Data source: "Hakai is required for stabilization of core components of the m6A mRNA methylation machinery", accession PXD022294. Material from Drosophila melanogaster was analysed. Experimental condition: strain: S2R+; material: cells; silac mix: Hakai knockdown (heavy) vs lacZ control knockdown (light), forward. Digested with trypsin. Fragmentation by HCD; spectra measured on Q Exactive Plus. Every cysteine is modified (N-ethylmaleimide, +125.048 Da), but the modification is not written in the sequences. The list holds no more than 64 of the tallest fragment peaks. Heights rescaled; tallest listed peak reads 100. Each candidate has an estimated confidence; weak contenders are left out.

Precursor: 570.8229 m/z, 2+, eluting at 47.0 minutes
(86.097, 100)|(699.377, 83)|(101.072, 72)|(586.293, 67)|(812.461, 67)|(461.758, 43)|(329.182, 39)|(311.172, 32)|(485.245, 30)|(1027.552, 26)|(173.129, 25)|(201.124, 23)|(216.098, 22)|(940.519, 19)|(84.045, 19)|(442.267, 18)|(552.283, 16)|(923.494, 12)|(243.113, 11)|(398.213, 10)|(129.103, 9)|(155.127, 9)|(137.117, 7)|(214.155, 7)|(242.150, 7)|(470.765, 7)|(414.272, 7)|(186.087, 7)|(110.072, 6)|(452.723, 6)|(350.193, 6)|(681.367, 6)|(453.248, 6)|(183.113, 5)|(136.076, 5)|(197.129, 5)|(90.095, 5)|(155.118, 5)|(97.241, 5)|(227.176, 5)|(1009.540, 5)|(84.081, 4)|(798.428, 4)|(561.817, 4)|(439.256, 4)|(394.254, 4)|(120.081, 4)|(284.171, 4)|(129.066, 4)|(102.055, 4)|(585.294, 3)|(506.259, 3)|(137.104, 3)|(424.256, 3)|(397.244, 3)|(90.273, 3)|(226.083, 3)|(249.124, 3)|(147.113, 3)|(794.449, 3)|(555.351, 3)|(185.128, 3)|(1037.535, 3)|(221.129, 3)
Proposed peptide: LSQLLTSNEK[Label:13C(6)15N(2)]
How sure: firm
Mass error: +3.1 ppm | Share of listed intensity explained: 85% | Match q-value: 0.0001 | From protein: Kinesin light chain (Klc, P46824) | Protein positions: 479-488 | Protein's organism: Drosophila melanogaster | Neutral mass: 1139.631 Da | Residues the ladder does not order: none
Fragment annotation:
mz,ion
86.10,imm(L/I)
699.38,y6
101.07,imm(Q)
586.29,y5
812.46,y7
461.76,y8-H2O 2+
329.18,b3
311.17,b3-H2O
485.25,y4
1027.55,y9
173.13,a2
201.12,b2
216.10,SQ internal
940.52,y8
84.05,imm(E-H2O)
442.27,b4
923.49,y8-NH3
398.21,y3
155.13,y1
137.12,y1-H2O
214.16,QL-CO internal
242.15,QL internal
470.77,y8 2+
414.27,a4
350.19,y6 2+
681.37,y6-H2O
183.11,b2-H2O
227.18,LL internal
1009.54,y9-H2O
561.82,precursor-H2O 2+
284.17,y2
102.06,imm(E)
424.26,b4-H2O
794.45,y7-H2O
555.35,b5